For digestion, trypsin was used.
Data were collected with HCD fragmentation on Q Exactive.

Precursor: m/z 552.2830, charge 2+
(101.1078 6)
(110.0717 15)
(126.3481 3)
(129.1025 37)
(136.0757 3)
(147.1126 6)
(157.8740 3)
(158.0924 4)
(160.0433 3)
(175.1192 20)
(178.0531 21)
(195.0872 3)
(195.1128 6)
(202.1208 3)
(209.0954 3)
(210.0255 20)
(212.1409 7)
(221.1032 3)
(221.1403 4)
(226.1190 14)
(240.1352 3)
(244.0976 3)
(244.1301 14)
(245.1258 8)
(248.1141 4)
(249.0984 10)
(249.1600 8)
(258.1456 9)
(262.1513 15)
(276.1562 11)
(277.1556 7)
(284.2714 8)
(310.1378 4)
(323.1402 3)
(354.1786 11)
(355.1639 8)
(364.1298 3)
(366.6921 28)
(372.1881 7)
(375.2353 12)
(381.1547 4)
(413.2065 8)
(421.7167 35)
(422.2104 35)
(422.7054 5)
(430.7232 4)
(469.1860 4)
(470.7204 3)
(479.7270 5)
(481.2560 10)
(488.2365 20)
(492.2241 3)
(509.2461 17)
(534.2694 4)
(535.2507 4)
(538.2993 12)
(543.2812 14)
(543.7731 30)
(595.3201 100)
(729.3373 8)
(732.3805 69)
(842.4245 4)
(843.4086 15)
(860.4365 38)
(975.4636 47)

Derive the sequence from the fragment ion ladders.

Precursor neutral mass is 1102.551 Da (m/z 552.2830, charge state 2+).

The y-ion series, read from the C-terminus, with a start of 19.018 (water plus a proton):
y1 175.1192: +156.1014 = R
y2 262.1513: +87.0321 = S
y3 375.2353: +113.0840 = L/I
y4 538.2993: +163.0640 = Y
y5 595.3201: +57.0208 = G
y6 732.3805: +137.0604 = H
y7 860.4365: +128.0560 = Q
y8 975.4636: +115.0271 = D
Step from the last y ion to MH+: 128.10 = K

b series, read from the N-terminus, starting from a proton (1.007):
b2 244.1301: +243.1228 = maybe D + K, or R + S; order not shown
b3 372.1881: +128.0580 = Q
b4 509.2461: +137.0580 = H
b6 729.3373: +220.0912 = maybe G + Y; order not shown
b7 842.4245: +113.0872 = L/I
What remains between the final b ion and the whole peptide (MH+, less water)? 243.12 = maybe D + K, or R + S; order not shown

The match is KDQHGYISR (calculated mass 1102.552 Da). The ladders do not distinguish L from I.

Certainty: 0.99
What each peak is: 101.1078 = a1, 110.0717 = immonium H, 136.0757 = immonium Y, 158.0924 = y1-NH3, 175.1192 = y1, 195.0872 = int. HG, 226.1190 = b2-H2O, 244.1301 = b2, 245.1258 = y2-NH3, 249.1600 = int. YI-CO, 262.1513 = y2, 277.1556 = int. YI, 354.1786 = b3-H2O, 355.1639 = b3-NH3, 366.6921 = y6²⁺, 372.1881 = b3, 375.2353 = y3, 381.1547 = int. DQH, 421.7167 = b7²⁺, 422.2104 = y7-NH3²⁺, 430.7232 = y7²⁺, 479.7270 = y8-NH3²⁺, 481.2560 = a4, 488.2365 = y8²⁺, 492.2241 = b4-NH3, 509.2461 = b4, 538.2993 = y4, 543.2812 = p-H2O²⁺, 543.7731 = p-NH3²⁺, 595.3201 = y5, 729.3373 = b6, 732.3805 = y6, 842.4245 = b7, 843.4086 = y7-NH3, 860.4365 = y7, 975.4636 = y8